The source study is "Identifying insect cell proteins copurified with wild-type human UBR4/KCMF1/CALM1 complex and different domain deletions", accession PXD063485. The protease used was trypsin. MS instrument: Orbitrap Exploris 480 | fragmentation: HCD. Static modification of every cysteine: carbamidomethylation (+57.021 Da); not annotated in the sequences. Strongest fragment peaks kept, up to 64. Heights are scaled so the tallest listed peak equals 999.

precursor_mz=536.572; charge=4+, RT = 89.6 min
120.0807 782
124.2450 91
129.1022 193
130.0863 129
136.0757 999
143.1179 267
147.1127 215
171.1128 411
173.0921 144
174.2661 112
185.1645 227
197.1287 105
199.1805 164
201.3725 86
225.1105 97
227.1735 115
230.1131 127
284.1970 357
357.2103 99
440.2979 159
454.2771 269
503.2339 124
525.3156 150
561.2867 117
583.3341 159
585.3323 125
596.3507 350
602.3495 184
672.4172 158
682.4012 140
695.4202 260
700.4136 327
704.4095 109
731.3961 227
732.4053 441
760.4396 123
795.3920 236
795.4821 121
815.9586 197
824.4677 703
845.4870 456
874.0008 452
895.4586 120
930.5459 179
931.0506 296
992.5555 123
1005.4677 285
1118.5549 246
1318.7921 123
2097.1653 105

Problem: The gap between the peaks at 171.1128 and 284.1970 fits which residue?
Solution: Observed 113.0842, residue mass 113.0841, matched to leucine or isoleucine (L/I).

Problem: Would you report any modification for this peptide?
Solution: Modifications to report: none.

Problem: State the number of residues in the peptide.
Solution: It contains 20 residues.

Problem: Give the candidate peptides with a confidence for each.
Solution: IGLLVQNRIALQEVAAHGLK
Match probability: 0.99

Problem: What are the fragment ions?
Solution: y8 = 824.4677, y16^2 = 874.0008, b2 = 171.1128, b3 = 284.1970, y6 = 596.3507, y17^2+i = 931.0506, y4 = 454.2771, a2 = 143.1179, y7 = 695.4202, y1 = 147.1127, y15-17^2 = 815.9586, y1-18 = 129.1022, y17^2 = 930.5459, y5 = 525.3156, y1-17 = 130.0863, y14^2 = 760.4396

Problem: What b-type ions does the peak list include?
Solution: b2 and b3.

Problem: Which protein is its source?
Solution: Ras GTPase-activating-like protein IQGAP1 (LOC113496366, A0A7E5VSN3), residues 896 to 915.

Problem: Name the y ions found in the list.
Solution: y1, y4, y5, y6, y7, y8, y14, y16 and y17.

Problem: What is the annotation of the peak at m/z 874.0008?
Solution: Assignment for m/z 874.0008: y16^2, i.e. the last 16 residues (VQNRIALQEVAAHGLK), charge 2+.